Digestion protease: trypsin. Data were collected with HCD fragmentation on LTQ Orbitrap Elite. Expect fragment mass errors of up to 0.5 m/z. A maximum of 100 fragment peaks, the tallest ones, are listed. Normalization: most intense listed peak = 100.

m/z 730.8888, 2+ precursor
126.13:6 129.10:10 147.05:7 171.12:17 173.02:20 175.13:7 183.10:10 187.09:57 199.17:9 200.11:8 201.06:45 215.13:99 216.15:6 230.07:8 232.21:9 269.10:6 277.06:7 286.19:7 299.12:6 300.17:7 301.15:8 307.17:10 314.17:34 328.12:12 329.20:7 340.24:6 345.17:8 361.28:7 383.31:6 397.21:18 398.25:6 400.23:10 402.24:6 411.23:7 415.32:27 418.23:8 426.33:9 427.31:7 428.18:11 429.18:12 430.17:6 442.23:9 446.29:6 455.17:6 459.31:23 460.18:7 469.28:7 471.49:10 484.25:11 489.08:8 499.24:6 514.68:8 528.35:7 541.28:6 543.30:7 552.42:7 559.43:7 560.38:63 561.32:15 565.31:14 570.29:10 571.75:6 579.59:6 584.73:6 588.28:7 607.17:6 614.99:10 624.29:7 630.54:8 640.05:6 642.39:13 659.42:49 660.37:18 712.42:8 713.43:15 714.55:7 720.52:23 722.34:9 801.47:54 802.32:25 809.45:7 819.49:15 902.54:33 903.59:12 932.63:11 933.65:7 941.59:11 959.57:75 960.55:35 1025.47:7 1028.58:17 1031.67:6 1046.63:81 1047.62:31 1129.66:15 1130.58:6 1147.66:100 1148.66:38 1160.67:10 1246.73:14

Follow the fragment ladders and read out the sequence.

For the precursor at m/z 730.8888 in charge state 2+, the neutral mass is 1459.763 Da.

Series: y; read from: C-terminus; start: water plus a proton (19.018):
y1 175.13: +156.11 = R
y2 232.21: +57.08 = G
y3 345.17: +112.96 = L/I
y4 402.24: +57.07 = G
y5 459.31: +57.07 = G
y6 560.38: +101.07 = T
y7 659.42: +99.04 = V
y9 801.47: +142.05 = perhaps A + A
y10 902.54: +101.07 = T
y11 959.57: +57.03 = G
y12 1046.63: +87.06 = S
y13 1147.66: +101.03 = T
y14 1246.73: +99.07 = V
MH+ minus the last y ion: 214.04 = a gap that fits D + V, or L/I + T (order open)

Here is the b series, read from the N-terminus and starting from a proton (1.007):
b2 215.13: +214.12 = a gap that fits D + V, or L/I + T (order open)
b3 314.17: +99.04 = V
b4 415.32: +101.15 = T
b6 559.43: +144.11 = a gap that fits G + S (order open)
b7 660.37: +100.94 = T

From these steps alone: <gap 214.12>VTSGT<gap 142.05>VTGGLGR. Leu and Ile weigh the same, so both are written L.

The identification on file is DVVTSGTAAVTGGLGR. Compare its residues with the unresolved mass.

Gap 214.12 -> DV (214.095)
Gap 142.05 -> AA (142.074)
Whole peptide: calculated 1459.763 Da, measured 1459.763.

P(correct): 99%
Annotation: 175.13 -> y1, 187.09 -> a2, 215.13 -> b2, 232.21 -> y2, 286.19 -> a3, 314.17 -> b3, 345.17 -> y3, 397.21 -> b4-H2O, 402.24 -> y4, 415.32 -> b4, 442.23 -> y5-NH3, 459.31 -> y5, 460.18 -> y5 iso1, 471.49 -> y11-H2O++, 484.25 -> b5-H2O, 541.28 -> b6-H2O, 543.30 -> y6-NH3, 559.43 -> b6, 560.38 -> y6, 561.32 -> y6 iso1, 614.99 -> y14-H2O++, 642.39 -> b7-H2O or y7-NH3, 659.42 -> y7, 660.37 -> b7, 712.42 -> y8-H2O, 713.43 -> b8-H2O or y8-NH3, 801.47 -> y9, 802.32 -> y9 iso1, 902.54 -> y10, 903.59 -> y10 iso1, 941.59 -> y11-H2O, 959.57 -> y11, 960.55 -> y11 iso1, 1028.58 -> y12-H2O, 1046.63 -> y12, 1047.62 -> y12 iso1, 1129.66 -> y13-H2O, 1147.66 -> y13, 1148.66 -> y13 iso1, 1246.73 -> y14